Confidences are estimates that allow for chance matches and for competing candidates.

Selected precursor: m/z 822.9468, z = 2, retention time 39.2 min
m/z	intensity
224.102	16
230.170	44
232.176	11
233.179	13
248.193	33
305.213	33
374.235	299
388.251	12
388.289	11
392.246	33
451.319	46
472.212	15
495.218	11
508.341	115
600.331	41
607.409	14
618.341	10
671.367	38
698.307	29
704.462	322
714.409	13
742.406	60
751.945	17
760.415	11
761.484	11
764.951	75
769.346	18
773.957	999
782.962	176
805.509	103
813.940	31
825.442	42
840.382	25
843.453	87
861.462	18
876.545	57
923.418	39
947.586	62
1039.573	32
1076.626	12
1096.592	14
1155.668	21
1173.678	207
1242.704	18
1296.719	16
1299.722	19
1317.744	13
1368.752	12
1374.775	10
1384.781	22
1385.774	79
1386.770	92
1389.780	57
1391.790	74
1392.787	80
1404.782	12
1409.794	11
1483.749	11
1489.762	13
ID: (tmtpro)-S(ph)PEAATPVGK(tmtpro)
ID confidence: 0.99
PTMs: a TMTpro tag on the N-terminus, phosphorylation on S1 and a TMTpro tag on K10
Molecular formula: C57[13C]14H120N13[15N]4O24P
Share of listed intensity explained: 63%
Bonds covered: 9 of 9
Organism: Homo sapiens
Observed mass: 1643.879 Da
Stretches of unproven order: none
Annotated peaks:
305.213  tag ion
451.319  y1
472.212  b1
508.341  y2
600.331  b3-H3PO4
607.409  y3
671.367  b4-H3PO4
698.307  b3
704.462  y4
742.406  b5-H3PO4
769.346  b4
773.957  precursor-H3PO4²⁺
805.509  y5
813.940  precursor-H2O²⁺
840.382  b5
843.453  b6-H3PO4
876.545  y6
923.418  b6-H2O
947.586  y7
1039.573  b8-H3PO4
1076.626  y8
1096.592  b9-H3PO4
1155.668  y9-H2O
1173.678  y9

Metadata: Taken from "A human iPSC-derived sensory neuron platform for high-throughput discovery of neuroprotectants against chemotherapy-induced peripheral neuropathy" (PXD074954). The sample originates from Homo sapiens. Experimental condition: run type: fraction series; extract: Fe-NTA phosphopeptide enrichment; fraction: 14. Proteolytic enzyme: trypsin. Note that the data were acquired on Orbitrap Ascend with HCD fragmentation.